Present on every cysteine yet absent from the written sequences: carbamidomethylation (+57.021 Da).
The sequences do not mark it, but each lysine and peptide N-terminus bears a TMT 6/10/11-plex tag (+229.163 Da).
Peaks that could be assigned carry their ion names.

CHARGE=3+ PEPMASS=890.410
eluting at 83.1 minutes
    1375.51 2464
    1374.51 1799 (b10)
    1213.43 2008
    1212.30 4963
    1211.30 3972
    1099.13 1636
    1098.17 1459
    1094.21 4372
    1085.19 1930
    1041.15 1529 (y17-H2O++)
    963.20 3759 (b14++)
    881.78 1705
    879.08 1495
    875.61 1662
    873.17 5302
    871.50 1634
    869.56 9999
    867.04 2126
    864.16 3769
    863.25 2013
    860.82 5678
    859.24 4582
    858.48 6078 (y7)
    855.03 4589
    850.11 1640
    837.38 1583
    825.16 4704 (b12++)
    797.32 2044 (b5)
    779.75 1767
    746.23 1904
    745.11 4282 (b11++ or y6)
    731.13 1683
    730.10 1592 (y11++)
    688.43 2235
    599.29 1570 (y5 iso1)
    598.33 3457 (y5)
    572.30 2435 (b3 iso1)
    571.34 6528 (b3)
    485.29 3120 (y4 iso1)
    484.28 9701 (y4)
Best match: NVQPEDEGIYNCYIM[Oxidation]NPPDR (almost certain, 99%)
Mods: oxidation on M15 | Molecular formula: C111[13C]4H174N29[15N]O39S2 | Explained intensity: 40% | Bonds covered: 9 of 19 | From protein: Sodium channel regulatory subunit beta-2 (SCN2B, O60939) | Position in protein: 116-135 | Species: Homo sapiens

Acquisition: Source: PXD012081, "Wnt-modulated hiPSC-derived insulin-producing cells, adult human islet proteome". Sample origin: Homo sapiens. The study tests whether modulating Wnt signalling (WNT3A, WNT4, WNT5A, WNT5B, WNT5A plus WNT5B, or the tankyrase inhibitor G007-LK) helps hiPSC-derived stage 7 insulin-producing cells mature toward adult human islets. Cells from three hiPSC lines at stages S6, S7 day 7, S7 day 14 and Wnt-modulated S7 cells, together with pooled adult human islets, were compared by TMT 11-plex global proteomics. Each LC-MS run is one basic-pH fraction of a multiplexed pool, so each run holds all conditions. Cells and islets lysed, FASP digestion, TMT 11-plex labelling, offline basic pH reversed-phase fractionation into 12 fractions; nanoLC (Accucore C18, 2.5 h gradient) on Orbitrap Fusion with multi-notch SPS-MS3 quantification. Protein digestion was performed with trypsin. Acquired on Orbitrap Fusion with CID. MS2 resolution: low (0.5 m/z tolerance).